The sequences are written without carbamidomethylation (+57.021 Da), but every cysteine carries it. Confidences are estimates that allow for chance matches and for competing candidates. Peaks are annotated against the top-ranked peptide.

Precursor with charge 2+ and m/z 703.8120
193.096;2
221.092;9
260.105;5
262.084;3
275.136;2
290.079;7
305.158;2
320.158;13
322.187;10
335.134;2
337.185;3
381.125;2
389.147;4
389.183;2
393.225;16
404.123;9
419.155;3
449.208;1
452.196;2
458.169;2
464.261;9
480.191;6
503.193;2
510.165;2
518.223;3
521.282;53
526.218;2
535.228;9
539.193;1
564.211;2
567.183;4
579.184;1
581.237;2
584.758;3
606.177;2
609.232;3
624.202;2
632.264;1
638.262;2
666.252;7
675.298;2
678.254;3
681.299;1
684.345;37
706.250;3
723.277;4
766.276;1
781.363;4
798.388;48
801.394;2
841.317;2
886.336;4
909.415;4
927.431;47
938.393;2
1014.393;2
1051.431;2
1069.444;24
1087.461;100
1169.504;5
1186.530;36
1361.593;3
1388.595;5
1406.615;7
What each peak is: 322.19 -> y2, 393.23 -> y3, 464.26 -> y4, 521.28 -> y5, 684.35 -> y6, 798.39 -> y7, 927.43 -> y8, 1087.46 -> y9, 1186.53 -> y10, 675.30 -> y11²⁺, 221.09 -> b2, 320.16 -> b3, 480.19 -> b4, 609.23 -> b5, 723.28 -> b6, 886.34 -> b7, 1014.39 -> b9, 305.16 -> y2-NH3, 781.36 -> y7-NH3, 909.42 -> y8-H2O, 1069.44 -> y9-H2O, 535.23 -> y9-H2O²⁺, 1169.50 -> y10-NH3, 584.76 -> y10-H2O²⁺, 706.25 -> b6-NH3, 193.10 -> a2, 452.20 -> a4, 581.24 -> a5, 1406.62 -> p, 260.11 -> internal-VC, 262.08 -> internal-CE-CO, 290.08 -> internal-CE, 335.13 -> internal-NYG, 389.15 -> internal-VCE, 404.12 -> internal-CEN, 503.19 -> internal-VCEN, 567.18 -> internal-CENY
Best hit: GYVCENYGAAFR
Est. probability: 99%
Calculated mass: 1405.6085 Da
Matched intensity: 89%
Source protein: Homogentisate 1,2-dioxygenase (hmgA, B8H072)
Protein's organism: Caulobacter vibrioides
Observed mass: 1405.609 Da

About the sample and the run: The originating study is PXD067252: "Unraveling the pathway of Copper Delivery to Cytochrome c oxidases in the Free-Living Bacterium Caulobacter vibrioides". Biological source: Caulobacter vibrioides NA1000. Proteins were cut into peptides with trypsin. Measurements were performed with timsTOF Pro as the instrument.